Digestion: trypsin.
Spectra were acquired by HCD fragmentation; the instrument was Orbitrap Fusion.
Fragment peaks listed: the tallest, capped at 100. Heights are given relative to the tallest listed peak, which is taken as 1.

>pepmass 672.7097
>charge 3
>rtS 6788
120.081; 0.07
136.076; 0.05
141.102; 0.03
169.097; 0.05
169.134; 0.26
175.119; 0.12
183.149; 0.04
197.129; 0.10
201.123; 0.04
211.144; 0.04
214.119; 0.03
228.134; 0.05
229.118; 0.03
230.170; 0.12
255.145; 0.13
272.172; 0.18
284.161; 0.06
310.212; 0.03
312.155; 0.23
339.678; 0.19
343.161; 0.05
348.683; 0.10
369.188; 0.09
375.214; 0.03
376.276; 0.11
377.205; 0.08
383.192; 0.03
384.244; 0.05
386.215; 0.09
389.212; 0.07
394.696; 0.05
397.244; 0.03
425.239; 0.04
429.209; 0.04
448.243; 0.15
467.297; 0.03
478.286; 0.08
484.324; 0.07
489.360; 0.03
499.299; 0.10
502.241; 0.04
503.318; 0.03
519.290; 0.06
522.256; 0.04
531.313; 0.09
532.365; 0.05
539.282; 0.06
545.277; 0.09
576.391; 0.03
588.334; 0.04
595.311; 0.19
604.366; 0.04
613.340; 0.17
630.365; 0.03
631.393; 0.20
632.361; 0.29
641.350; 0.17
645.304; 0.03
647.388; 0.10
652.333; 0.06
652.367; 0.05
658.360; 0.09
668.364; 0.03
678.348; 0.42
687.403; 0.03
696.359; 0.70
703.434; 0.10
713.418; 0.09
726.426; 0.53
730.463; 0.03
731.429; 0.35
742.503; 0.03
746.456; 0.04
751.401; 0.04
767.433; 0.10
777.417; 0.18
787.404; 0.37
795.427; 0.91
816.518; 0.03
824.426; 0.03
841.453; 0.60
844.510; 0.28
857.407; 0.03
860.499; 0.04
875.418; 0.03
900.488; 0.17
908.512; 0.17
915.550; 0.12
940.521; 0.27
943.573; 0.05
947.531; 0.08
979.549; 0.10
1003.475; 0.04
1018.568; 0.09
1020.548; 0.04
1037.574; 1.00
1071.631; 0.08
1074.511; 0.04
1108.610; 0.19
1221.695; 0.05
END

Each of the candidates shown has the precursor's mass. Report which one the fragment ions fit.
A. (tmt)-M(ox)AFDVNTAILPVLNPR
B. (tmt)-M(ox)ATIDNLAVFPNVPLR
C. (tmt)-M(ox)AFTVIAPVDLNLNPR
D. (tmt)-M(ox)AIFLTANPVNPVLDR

(tmt)-M(ox)AFTVIAPVDLNLNPR (C). b and y ions that find a matching peak: 8 for A, 5 for B, 19 for C and 3 for D.

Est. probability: 0.99
Fragment matches: imm. F at 120.081; AP-CO internal at 141.102; AP internal at 169.097; PV-CO internal at 169.134; y1+ at 175.119; PV internal at 197.129; TV internal at 201.123; LN internal at 228.134; DL internal at 229.118; cleaved tag at 230.170; y2-NH3+ at 255.145; y2+ at 272.172; PVD internal at 312.155; DLN internal at 343.161; y3-NH3+ at 369.188; b1+ at 377.205; APVD internal at 383.192; b2-CH4SO+ at 384.244; y3+ at 386.215; PVDL internal at 425.239; b2+ at 448.243; y4+ at 499.299; y9++ at 519.290; b3-CH4SO+ at 531.313; PVDLN internal at 539.282; b3+ at 595.311; y5+ at 613.340; b4-CH4SO+ at 632.361; y12-NH3++ at 652.367; a4+ at 668.364; b4-H2O+ at 678.348; b4+ at 696.359; y6+ at 726.426; b5-CH4SO+ at 731.429; a5+ at 767.433; b5-H2O+ at 777.417; b5+ at 795.427; y7-NH3+ at 824.426; y7+ at 841.453; b6-CH4SO+ at 844.510; b6+ at 908.512; b7-CH4SO+ at 915.550; y8+ at 940.521; b7+ at 979.549; y9-NH3+ at 1020.548; y9+ at 1037.574; y10+ at 1108.610; y11+ at 1221.695